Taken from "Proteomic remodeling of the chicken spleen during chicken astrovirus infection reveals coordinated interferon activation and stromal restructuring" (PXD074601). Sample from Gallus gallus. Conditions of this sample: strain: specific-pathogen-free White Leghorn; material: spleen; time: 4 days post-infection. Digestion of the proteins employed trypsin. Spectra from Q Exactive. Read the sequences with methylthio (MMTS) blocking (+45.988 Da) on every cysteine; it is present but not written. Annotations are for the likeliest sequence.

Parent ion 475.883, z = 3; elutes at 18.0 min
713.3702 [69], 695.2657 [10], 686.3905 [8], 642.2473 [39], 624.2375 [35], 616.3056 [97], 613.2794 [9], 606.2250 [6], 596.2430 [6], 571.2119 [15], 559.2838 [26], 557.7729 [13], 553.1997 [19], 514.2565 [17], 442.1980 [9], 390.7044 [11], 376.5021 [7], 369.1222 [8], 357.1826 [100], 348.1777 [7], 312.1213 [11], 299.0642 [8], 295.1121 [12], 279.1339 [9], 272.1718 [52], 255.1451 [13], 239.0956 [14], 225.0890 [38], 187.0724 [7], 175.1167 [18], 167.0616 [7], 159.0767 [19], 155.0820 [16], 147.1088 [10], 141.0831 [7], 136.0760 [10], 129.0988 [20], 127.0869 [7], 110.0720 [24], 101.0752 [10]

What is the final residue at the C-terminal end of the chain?
Arginine, symbol R.

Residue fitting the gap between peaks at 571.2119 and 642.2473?
Taking the difference yields 71.0354, in agreement with alanine (A), residue mass 71.0371.

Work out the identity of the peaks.
y1 +R at 175.12, y2 +P at 272.17, y5 +GTE at 559.28, y6 +G at 616.31, y7++ +P at 357.18, b6 at 571.21, b7 +A at 642.25, y2-NH3 at 255.15, y7-H2O++ at 348.18, b6-H2O at 553.20, b7-H2O at 624.24, internal PG-CO at 127.09, internal PG at 155.08, internal SA at 159.08, Imm-H at 110.07

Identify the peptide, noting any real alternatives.
SHSDGSAAPGGTEPR 0.99